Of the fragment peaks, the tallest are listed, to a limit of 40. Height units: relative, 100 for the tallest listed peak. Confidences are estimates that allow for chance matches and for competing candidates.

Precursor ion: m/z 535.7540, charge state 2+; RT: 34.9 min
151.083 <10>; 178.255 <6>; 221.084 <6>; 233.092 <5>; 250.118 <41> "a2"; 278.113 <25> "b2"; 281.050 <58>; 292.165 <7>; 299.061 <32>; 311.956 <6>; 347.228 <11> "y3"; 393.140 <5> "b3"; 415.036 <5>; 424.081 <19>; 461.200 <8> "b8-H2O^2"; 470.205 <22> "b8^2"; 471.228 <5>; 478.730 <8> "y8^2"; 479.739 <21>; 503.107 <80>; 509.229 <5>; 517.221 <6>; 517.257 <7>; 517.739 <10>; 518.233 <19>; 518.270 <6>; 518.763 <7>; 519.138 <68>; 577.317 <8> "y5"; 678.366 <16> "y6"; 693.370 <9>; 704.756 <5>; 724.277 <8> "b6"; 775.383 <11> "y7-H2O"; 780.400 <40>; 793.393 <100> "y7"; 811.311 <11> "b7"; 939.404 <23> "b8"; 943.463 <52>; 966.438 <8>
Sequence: NYDTTESKL
Confidence: 99%
Monoisotopic mass: 1069.4928 Da
Precursor error: +0.6 ppm
Backbone bonds with an ion: 7 of 8
Protein match: U1 small nuclear ribonucleoprotein 70 kDa (SNRNP70, P08621)
Location: 111-119
Observed mass: 1069.493 Da

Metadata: The sample was sourced from Homo sapiens. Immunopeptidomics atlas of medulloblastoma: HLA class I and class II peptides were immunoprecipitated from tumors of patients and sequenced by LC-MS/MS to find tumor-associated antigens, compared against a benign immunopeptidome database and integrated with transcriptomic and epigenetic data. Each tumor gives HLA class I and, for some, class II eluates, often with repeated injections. These peptides were analyzed without prior protease digestion. The spectra come from Orbitrap Fusion Lumos, and fragmentation was by CID.